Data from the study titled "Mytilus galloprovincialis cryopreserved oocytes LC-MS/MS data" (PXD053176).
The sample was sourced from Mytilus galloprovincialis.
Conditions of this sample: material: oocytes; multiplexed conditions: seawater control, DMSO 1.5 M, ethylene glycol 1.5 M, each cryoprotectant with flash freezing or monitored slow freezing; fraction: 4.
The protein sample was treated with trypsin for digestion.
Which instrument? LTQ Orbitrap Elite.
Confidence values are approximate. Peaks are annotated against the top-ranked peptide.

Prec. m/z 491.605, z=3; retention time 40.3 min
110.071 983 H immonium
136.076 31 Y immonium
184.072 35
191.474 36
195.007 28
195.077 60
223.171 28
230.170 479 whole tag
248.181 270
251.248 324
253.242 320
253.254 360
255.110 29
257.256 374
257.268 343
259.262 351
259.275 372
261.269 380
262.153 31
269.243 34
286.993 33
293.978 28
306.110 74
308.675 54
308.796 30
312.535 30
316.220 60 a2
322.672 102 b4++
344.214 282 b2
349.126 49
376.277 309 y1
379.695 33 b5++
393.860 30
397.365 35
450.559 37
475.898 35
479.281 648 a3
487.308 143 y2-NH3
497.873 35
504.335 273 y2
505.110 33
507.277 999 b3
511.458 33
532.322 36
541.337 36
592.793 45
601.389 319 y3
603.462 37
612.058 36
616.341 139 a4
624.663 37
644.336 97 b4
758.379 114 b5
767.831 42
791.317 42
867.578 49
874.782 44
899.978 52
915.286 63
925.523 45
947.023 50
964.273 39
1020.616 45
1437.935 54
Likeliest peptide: [+229.1629]-GGYHNNPQK[+229.1629]
Assignment confidence: 0.99
Competing matches: none
Modified residues: a TMT 6/10/11-plex tag on the N-terminus and a TMT 6/10/11-plex tag on K9
Elemental formula: C59[13C]8H103N17[15N]2O18
Theoretical neutral mass: 1471.7938 Da
Intensity explained: 52%